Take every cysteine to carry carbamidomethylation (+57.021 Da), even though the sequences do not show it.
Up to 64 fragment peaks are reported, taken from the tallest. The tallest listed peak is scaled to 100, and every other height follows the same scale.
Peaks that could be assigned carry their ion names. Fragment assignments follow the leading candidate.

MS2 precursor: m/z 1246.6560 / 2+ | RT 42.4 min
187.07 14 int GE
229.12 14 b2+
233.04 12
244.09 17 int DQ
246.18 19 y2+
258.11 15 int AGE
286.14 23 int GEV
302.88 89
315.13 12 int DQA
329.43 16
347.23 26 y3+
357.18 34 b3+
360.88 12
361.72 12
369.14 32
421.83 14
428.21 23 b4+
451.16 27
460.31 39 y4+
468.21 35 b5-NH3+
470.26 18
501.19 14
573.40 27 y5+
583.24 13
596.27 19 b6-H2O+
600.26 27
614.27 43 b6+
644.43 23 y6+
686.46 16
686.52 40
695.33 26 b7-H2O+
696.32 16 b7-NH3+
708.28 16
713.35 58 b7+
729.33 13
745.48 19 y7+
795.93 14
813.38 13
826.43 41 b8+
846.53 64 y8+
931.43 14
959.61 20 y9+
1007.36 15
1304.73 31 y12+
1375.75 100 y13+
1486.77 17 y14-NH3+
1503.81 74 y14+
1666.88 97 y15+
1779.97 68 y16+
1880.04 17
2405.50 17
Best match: LDQAGEVLYQACNAITTAILTVK
ID confidence: 99%
Modifications: only the fixed ones; Molecular formula: C109H182N28O36S; Monoisotopic mass: 2491.2992 Da; Matched intensity: 69%; Protein match: Titin (Ttn, A2ASS6); Location: 13249-13271; Order taken from the database: L1-D2, G5-E6, C12-A14, V22-K23

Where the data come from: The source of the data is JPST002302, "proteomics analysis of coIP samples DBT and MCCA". Species: Mus musculus. Sample details: genotype: wild type; treatment: anti-MCCA antibody pull-down. The peptides come from proteins digested with trypsin. These are HCD spectra acquired on Q Exactive.